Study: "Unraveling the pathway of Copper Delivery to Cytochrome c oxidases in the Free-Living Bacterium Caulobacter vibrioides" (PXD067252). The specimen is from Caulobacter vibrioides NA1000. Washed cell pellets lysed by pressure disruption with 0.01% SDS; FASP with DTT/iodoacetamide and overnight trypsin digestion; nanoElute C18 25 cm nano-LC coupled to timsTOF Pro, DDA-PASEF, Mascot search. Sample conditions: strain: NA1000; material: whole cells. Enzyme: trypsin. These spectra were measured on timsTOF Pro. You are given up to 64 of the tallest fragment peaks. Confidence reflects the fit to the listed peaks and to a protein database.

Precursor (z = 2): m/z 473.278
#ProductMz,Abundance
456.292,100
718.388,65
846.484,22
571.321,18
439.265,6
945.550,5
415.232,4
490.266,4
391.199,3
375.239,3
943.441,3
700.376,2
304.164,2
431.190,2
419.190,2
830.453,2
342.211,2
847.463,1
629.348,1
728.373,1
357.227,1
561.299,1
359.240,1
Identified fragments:
| m/z | ion |
|---|---|
| 359.24 | y3 +AIR |
| 456.29 | y4 +P |
| 571.32 | y5 +D |
| 718.39 | y6 +F |
| 846.48 | y7 +K |
| 375.24 | b3 +VKF |
| 490.27 | b4 +D |
| 342.21 | y3-NH3 |
| 439.27 | y4-NH3 |
| 700.38 | y6-H2O |
| 415.23 | y7-NH3++ |
| 357.23 | b3-H2O |
| 945.55 | precursor |
| 391.20 | internal KFD |
| 431.19 | internal FDPA |
Top candidate: VKFDPAIR
Assignment confidence: confident
Elemental formula: C44H72N12O11 | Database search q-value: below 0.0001 | Taxon: Caulobacter vibrioides | Precursor neutral mass: 944.541 Da